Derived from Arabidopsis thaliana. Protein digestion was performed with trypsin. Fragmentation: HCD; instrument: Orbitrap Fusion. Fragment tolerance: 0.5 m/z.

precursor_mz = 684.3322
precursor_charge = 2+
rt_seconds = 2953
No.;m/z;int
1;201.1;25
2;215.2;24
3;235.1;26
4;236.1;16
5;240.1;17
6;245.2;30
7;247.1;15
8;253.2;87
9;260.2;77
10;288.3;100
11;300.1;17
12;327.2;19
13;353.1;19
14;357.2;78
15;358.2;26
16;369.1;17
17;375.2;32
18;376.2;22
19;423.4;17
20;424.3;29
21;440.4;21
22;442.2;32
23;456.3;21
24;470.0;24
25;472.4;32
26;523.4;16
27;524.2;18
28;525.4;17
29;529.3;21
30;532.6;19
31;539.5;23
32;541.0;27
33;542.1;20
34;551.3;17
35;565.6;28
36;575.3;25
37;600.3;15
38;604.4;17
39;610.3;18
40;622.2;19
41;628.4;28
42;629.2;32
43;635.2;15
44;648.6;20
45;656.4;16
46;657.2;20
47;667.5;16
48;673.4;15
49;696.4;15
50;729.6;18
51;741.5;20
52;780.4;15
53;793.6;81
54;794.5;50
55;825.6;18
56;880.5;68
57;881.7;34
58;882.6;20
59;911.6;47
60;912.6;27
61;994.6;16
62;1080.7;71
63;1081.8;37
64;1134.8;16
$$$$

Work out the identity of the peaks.
253.2 (y2 +PH) | 524.2 (y5 +GDV) | 696.4 (y7 +AT) | 793.6 (y8 +P) | 880.5 (y9 +S) | 1080.7 (y11 +SI) | 541.0 (y11^2) | 288.3 (b2 +TW) | 375.2 (b3 +S) | 575.3 (b5 +IS) | 235.1 (y2-H2O) | 357.2 (b3-H2O) | 260.2 (a2) | 358.2 (b3-H2O+i) | 794.5 (y8+i) | 881.7 (y9+i) | 1081.8 (y11+i)

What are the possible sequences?
TWSISPATGDVPH [very strong, 99%]

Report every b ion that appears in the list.
b2, b3 and b5.